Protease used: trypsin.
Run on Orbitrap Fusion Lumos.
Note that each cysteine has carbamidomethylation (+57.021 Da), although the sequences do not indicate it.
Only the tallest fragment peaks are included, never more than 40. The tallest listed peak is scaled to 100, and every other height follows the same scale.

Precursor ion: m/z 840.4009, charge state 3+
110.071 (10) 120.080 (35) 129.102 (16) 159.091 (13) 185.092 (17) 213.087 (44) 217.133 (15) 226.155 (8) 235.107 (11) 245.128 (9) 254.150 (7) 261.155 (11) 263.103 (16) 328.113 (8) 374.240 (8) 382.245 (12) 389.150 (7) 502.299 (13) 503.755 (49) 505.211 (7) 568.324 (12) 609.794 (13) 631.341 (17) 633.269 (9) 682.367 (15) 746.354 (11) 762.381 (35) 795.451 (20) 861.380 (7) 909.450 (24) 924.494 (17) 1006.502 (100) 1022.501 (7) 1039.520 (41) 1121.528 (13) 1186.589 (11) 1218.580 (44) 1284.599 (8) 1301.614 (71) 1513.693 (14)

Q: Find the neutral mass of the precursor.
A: 2518.181 Da; that is (m/z − 1.00728) times 3.

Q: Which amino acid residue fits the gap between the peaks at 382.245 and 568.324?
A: Peak-to-peak difference 186.079; matches tryptophan (W), residue mass 186.079.

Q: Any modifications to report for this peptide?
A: Negative.

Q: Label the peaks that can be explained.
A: 261.155: y2 +NK, 374.240: y3 +L, 502.299: y4 +Q, 631.341: y5 +E, 762.381: y6 +M, 909.450: y7 +F, 1006.502: y8 +P, 503.755: y8^2, 1121.528: y9 +D, 1218.580: y10 +P, 609.794: y10^2, 226.155: b2 +KP, 382.245: b4 +GV, 568.324: b5 +W, 682.367: b6 +N, 795.451: b7 +L, 924.494: b8 +E, 1039.520: b9 +D, 1186.589: b10 +F, 1301.614: b11 +D, 1513.693: b13 +PD, 129.102: y1-H2O, 1022.501: b9-NH3, 1284.599: b11-NH3, 185.092: internal DP-CO, 213.087: internal DP, 217.133: internal PF-CO, 235.107: internal DF-CO, 245.128: internal PF, 254.150: internal PGV, 263.103: internal DF, 328.113: internal DPD, 389.150: internal MEQ, 505.211: internal PFME, 633.269: internal PFMEQ, 746.354: internal PFMEQL, 120.080: imm F, 159.091: imm W

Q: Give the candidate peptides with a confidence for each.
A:
1. KPGVWNLEDFDPDPFMEQLNK	0.99